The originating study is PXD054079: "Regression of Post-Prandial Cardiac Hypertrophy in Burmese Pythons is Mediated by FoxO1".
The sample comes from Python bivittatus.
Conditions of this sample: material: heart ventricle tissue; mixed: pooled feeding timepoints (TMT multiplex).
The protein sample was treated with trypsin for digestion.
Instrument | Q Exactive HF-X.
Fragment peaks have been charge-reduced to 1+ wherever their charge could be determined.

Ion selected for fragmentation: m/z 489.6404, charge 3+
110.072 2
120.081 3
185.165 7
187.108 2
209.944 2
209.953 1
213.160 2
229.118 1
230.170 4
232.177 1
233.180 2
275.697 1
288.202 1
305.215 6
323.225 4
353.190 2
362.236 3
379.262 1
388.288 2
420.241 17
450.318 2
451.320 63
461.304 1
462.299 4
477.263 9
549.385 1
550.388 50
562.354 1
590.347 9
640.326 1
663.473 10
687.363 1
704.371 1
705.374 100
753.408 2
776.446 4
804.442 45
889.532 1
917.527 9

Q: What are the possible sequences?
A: (tmtpro)-N(deam)GLDVLVK(tmtpro)
ID confidence: almost certain, 99%

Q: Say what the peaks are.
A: b4 705.374, y1 451.320, y2 550.388, b5 804.442, b1 420.241, y3 663.473, b6 917.527, b2 477.263, b3 590.347, internal-VL-CO 185.165, tag ion 305.215, a5 776.446, internal-VL 213.160, a3 562.354, b4-H2O 687.363, a6 889.532, y2 2+ 275.697, internal-LD 229.118

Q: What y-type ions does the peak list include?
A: y1, y2 and y3.

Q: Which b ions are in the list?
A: b1, b2, b3, b4, b5 and b6.

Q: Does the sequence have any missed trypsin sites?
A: None present.